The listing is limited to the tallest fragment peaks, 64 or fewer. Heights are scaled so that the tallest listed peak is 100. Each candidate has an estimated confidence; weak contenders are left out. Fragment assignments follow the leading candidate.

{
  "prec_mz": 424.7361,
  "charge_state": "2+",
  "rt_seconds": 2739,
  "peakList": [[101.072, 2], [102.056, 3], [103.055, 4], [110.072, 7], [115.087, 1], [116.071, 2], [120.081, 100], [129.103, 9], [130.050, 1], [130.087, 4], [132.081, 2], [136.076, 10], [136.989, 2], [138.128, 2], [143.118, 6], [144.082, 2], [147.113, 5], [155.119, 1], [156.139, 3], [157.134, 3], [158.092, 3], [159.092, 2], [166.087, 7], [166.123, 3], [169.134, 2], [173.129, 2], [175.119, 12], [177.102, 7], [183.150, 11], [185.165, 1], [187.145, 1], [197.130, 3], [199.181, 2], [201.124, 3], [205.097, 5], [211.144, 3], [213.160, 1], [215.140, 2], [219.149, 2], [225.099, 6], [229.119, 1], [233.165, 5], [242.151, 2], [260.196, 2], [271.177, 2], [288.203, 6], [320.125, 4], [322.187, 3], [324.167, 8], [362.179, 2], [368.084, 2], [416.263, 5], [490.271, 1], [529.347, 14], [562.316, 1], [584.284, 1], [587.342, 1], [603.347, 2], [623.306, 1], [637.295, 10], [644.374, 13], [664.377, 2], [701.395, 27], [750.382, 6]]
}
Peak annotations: 120.081 F immonium | 701.395 y6 | 529.347 y4 | 644.374 y5 | 175.119 y1 | 177.102 a2 | 288.203 y2 | 416.263 y3 | 205.097 b2 | 320.125 b3 | 201.124 int(DL-CO) | 158.092 y1-NH3 | 271.177 y2-NH3 | 242.151 int(LQ) | 101.072 Q immonium | 229.119 int(DL)
Putative peptide: FGDLQIR
Probability correct: 99%
Monoisotopic mass: 847.4552 Da | Error: +2.9 ppm | Explained intensity: 56% | Bond coverage: 6 of 6 | Precursor neutral mass: 847.458 Da

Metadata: Digest: trypsin. Instrument = Q Exactive; fragmentation = HCD.